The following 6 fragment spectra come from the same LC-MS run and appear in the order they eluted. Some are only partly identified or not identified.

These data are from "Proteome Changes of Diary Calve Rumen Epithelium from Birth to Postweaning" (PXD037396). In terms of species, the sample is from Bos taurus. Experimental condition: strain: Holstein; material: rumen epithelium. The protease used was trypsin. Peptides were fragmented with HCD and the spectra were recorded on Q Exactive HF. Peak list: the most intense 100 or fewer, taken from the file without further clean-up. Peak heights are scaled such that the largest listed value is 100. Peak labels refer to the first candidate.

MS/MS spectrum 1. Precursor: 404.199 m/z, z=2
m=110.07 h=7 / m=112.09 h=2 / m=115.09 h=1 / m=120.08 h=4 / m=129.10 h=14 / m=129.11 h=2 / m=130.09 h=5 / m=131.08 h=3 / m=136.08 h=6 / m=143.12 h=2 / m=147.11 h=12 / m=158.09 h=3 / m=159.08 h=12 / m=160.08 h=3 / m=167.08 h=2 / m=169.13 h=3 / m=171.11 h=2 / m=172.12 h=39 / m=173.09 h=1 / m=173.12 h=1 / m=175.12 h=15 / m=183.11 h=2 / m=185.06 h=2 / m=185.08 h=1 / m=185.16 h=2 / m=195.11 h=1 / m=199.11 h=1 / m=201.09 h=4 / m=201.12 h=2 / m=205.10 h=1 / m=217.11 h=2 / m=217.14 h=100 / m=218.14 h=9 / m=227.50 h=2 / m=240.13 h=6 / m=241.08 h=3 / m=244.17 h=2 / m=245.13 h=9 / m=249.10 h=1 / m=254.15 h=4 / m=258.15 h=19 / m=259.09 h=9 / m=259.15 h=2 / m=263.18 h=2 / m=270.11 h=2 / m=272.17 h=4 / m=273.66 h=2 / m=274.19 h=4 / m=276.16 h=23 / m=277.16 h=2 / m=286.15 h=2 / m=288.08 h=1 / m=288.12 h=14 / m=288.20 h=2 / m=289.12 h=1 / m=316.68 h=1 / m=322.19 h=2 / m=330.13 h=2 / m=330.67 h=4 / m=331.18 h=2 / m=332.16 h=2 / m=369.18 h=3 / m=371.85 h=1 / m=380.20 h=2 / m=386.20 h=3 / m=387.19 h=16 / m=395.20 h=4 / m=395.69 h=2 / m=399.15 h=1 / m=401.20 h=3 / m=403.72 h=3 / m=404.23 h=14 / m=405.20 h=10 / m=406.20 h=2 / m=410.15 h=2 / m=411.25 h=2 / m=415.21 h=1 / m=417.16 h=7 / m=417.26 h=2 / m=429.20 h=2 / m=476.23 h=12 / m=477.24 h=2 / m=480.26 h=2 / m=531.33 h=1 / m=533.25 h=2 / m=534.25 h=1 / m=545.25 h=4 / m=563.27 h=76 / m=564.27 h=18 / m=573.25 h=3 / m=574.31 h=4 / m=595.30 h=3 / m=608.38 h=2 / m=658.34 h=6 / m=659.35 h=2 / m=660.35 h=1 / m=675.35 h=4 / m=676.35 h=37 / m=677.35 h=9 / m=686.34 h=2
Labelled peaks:
- a2, 217.14
- y5, 563.27
- y6, 676.35
- y2, 276.16
- y2-H2O, 258.15
- y5 13C, 564.27
- y3-H2O, 387.19
- y1-H2O, 129.10
- int. SAE, 288.12
- y1, 147.11
- int. SA, 159.08
- y4, 476.23
- a2 13C, 218.14
- b2, 245.13
- int. EE, 259.09
- y6 13C, 677.35
- int. SAEE, 417.16
- y6-H2O, 658.34
- y1-NH3, 130.09
- int. AE, 201.09
- int. LSAE, 401.20
- int. SA 13C, 160.08
- int. SA-CO, 131.08
- int. AEE, 330.13
- y2-H2O 13C, 259.15
- y2 13C, 277.16
- int. LS, 201.12
- y4 13C, 477.24
- int. SAE-H2O, 270.11
- int. LS-H2O, 183.11
- b3, 332.16
- int. AE-CO, 173.09
- int. SAE 13C, 289.12
Rank 1: MLSAEEK
Estimated confidence: leaning

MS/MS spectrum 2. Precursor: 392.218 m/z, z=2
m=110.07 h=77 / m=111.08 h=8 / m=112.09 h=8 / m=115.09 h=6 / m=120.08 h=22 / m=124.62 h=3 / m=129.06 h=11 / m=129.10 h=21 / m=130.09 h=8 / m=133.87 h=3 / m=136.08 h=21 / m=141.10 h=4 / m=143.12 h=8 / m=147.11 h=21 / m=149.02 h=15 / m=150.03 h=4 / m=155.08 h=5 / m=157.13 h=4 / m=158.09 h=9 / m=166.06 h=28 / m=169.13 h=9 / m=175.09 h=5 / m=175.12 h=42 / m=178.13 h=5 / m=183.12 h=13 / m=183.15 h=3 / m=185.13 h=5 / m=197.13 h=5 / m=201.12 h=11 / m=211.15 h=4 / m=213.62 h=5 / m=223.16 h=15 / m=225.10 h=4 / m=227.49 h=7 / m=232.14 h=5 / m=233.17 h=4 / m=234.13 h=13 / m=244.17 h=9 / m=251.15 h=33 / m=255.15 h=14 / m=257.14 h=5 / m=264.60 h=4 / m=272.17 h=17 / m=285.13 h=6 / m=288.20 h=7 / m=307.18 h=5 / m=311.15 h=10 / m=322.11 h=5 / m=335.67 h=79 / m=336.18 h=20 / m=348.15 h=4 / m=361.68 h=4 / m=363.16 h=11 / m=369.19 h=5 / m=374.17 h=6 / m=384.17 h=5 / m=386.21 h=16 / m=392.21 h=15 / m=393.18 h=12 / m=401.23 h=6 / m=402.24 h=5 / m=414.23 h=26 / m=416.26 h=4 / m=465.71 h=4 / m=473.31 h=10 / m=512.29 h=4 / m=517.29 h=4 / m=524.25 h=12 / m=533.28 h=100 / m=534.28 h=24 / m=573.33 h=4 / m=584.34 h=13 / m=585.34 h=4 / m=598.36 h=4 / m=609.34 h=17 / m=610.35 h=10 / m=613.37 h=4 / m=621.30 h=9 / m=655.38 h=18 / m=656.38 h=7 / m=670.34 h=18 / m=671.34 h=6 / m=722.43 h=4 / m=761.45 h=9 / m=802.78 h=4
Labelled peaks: no ion series assigned
Rank 1: not identified

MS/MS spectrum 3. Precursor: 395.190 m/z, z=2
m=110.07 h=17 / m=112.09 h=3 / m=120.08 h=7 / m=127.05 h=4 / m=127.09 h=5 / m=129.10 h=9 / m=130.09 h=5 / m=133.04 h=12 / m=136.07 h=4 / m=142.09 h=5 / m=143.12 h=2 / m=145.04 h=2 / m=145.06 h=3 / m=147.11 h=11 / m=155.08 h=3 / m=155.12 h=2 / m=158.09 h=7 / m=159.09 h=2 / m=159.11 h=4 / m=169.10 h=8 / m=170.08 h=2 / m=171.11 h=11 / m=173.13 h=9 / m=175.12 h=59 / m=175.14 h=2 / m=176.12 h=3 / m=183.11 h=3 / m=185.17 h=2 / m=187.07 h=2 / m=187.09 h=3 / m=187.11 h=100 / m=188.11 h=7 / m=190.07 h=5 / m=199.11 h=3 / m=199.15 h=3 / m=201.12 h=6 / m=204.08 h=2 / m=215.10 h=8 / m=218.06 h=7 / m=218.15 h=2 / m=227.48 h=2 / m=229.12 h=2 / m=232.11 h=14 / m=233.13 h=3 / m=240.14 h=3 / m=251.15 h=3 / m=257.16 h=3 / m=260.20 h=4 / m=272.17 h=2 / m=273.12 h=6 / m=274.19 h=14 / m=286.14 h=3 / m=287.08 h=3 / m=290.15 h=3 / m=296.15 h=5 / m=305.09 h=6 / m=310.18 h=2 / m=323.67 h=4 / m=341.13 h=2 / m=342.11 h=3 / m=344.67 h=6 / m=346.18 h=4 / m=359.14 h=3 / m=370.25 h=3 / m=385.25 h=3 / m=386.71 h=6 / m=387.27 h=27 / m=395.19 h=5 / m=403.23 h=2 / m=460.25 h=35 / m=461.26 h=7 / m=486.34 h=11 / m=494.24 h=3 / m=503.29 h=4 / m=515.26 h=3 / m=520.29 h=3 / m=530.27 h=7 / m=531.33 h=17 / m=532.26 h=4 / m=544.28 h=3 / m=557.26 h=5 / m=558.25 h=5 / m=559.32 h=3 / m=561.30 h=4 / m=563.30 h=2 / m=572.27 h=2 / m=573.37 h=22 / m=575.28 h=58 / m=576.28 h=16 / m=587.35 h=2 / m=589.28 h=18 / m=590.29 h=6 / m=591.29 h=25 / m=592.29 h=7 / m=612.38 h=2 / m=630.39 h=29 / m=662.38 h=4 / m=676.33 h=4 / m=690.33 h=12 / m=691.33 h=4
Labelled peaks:
- a2, 187.11
- y1, 175.12
- y5, 575.28
- y4, 460.25
- y5 13C, 576.28
- b2, 215.10
- a2 13C, 188.11
- y4 13C, 461.26
- y1-NH3, 158.09
- y2-NH3, 273.12
- precursor 2+, 395.19
- y5-NH3, 558.25
- y5-H2O, 557.26
- y2, 290.15
- y1 13C, 176.12
- R-NH3 immonium, 112.09
- y3, 403.23
Rank 1: DVDGLDR
Estimated confidence: leaning

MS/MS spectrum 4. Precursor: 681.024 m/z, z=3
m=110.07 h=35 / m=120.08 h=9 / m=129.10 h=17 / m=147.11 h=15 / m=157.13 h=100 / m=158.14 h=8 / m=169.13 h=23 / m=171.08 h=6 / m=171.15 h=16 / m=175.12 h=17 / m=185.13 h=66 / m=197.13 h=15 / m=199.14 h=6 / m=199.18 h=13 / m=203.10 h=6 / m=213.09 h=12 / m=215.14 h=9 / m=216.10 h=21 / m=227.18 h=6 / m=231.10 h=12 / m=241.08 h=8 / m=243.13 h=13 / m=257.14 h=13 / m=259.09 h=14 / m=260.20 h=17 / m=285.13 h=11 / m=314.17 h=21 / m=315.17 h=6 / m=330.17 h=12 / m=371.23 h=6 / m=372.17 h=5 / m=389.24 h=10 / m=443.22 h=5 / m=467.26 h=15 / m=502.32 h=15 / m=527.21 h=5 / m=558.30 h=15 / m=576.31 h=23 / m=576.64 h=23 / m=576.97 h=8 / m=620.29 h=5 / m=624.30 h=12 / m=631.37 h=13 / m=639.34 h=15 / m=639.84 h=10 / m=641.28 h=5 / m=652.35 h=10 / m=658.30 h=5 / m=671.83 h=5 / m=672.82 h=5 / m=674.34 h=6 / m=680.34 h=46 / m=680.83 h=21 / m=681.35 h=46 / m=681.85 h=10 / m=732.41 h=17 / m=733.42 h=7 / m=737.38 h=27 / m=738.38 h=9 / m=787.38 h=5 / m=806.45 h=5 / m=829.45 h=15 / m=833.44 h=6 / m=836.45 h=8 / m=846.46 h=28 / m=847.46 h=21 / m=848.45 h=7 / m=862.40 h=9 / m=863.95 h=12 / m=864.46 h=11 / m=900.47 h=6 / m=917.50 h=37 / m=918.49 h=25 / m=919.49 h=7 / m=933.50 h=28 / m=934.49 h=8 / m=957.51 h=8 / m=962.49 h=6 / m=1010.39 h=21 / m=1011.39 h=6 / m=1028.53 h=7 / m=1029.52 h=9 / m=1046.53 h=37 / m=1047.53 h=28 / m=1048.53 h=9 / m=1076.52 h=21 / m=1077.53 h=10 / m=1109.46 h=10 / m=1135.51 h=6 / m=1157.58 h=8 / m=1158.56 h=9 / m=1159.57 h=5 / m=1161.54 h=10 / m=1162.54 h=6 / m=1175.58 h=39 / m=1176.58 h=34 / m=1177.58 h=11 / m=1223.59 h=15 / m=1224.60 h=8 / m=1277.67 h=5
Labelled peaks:
- H immonium, 110.07
- y16 3+, 576.31
- y16 3+ 13C, 576.64
- b2, 216.10
- y1, 175.12
- y11 2+, 639.34
- y5, 558.30
- y16 2+, 863.95
- y16 2+ 13C, 864.46
- y11 2+ 13C, 639.84
- F immonium, 120.08
- y16 3+ 13C2, 576.97
- b3, 315.17
- y11, 1277.67
Rank 1: SQVPPGPTPPLQFHPQGTR
Estimated confidence: leaning

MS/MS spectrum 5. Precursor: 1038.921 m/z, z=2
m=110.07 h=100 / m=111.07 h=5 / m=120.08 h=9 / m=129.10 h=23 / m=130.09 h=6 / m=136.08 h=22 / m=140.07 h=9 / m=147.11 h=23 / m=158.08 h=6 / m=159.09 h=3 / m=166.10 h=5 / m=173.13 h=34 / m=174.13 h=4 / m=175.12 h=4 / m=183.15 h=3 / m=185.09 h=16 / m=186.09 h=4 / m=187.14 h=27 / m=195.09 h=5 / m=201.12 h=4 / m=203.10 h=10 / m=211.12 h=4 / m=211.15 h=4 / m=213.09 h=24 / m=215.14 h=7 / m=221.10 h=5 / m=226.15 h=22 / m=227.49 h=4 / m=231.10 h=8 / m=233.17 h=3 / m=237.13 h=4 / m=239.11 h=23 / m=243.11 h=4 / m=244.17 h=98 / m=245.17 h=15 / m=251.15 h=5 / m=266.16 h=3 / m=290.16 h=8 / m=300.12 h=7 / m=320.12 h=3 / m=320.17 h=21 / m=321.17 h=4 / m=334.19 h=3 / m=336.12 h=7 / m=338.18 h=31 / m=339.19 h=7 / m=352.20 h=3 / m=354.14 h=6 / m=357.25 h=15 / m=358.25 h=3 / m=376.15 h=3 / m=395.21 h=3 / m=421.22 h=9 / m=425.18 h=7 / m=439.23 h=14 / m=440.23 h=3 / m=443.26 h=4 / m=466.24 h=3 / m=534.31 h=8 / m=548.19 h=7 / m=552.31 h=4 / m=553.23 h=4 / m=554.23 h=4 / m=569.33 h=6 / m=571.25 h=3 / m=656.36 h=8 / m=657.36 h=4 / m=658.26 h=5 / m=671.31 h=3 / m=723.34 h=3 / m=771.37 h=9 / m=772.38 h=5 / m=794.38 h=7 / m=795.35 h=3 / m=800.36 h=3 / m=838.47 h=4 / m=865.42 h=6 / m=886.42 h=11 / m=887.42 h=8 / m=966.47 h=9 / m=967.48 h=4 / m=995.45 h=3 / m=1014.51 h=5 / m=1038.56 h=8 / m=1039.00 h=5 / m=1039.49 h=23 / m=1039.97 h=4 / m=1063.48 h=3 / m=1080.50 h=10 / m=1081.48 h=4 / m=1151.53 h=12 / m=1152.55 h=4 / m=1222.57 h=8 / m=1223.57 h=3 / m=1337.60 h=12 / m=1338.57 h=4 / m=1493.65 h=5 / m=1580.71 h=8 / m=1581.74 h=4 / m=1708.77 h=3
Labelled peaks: no ion series assigned
Rank 1: none found

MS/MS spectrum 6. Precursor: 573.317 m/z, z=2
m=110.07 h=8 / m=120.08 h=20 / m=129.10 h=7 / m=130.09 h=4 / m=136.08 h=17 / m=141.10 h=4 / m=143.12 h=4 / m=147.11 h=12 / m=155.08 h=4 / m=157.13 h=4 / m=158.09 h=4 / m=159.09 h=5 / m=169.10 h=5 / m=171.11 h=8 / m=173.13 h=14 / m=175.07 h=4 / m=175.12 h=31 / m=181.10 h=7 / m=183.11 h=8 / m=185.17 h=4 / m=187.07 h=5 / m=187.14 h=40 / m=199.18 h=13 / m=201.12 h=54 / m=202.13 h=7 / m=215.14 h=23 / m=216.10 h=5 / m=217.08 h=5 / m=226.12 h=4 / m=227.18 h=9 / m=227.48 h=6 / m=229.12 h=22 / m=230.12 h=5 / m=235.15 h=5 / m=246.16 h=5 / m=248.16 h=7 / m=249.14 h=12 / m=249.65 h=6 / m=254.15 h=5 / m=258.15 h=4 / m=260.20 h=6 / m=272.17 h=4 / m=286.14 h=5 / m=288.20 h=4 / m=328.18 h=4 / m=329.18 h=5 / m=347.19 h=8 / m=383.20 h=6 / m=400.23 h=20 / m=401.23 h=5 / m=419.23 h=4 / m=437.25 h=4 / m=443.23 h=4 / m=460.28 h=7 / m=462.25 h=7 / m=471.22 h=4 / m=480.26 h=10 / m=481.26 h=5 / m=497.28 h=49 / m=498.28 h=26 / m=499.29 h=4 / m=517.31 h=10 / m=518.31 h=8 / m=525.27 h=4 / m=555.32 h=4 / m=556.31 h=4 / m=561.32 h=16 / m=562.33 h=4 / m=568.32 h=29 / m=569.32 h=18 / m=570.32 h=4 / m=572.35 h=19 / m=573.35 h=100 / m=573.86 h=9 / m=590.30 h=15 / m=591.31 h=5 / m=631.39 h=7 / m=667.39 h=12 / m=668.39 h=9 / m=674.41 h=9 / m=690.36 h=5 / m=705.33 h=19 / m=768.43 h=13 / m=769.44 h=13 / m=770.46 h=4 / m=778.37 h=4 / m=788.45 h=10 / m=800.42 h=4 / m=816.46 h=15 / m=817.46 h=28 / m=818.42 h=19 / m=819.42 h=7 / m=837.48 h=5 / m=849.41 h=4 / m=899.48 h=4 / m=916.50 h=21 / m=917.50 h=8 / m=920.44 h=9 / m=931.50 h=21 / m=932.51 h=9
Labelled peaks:
- a2, 187.14
- y1, 175.12
- b2, 215.14
- y8, 931.50
- F immonium, 120.08
- y7, 818.42
- y6, 705.33
- y5, 590.30
- y7 13C, 819.42
- y3-H2O, 401.23
- int. LDG, 286.14
- y5 13C, 591.31
- y1-NH3, 158.09
- y3, 419.23
Rank 1: TLLLDGNPFR
Estimated confidence: leaning